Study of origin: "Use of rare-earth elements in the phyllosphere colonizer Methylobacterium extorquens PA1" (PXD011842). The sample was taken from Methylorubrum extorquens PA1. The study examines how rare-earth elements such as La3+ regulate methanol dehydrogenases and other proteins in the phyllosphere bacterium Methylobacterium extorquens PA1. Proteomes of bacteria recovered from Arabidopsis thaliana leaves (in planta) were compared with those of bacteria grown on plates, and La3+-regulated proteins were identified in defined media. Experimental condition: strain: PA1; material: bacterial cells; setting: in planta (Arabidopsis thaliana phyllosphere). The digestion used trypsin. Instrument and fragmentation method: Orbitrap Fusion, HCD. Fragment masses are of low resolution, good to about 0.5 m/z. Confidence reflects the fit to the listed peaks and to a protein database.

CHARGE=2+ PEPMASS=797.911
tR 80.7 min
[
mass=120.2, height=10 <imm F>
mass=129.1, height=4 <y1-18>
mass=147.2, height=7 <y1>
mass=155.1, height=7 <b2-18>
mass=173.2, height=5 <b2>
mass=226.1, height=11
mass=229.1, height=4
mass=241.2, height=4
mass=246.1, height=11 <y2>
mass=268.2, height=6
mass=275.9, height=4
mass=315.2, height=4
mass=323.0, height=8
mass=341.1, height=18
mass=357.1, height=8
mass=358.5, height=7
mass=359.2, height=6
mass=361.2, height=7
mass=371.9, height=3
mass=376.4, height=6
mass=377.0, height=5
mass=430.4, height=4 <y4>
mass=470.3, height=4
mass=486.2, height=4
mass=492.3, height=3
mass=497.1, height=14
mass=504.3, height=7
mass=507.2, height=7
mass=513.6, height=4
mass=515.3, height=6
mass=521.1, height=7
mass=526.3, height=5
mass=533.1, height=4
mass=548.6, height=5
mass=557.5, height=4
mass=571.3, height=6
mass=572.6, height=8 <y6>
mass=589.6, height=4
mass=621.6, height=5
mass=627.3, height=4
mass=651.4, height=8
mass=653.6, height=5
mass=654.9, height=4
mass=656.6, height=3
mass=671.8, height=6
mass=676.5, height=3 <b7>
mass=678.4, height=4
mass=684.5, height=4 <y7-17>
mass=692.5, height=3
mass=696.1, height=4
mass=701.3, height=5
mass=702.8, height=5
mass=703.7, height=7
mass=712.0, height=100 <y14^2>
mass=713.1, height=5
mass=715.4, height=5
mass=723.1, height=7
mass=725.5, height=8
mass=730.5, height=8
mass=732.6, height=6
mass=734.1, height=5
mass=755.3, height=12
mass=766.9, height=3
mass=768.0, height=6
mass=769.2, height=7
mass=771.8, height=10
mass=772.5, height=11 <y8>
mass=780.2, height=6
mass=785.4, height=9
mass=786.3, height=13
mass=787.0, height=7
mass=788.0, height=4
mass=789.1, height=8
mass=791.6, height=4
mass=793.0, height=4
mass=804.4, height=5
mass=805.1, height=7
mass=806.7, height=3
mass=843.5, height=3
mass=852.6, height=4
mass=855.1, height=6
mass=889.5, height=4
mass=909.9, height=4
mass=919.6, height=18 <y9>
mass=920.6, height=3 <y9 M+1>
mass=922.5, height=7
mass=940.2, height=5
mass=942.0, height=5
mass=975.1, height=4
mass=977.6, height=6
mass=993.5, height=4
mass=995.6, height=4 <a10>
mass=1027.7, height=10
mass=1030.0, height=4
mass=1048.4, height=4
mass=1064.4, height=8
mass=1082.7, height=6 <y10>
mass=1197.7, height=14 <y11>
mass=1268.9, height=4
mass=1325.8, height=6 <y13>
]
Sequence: ATPGADYFAEAAAIVK
Probability correct: 99%
Next best: nothing close
Modified residues: none
Formula: C73H111N17O23
Theoretical neutral mass: 1593.8039 Da
Bonds covered: 10 of 15
Measured neutral mass: 1593.807 Da
Residues whose order the peaks leave open: A1-T2, G4-A5, A9-E10, A13-I14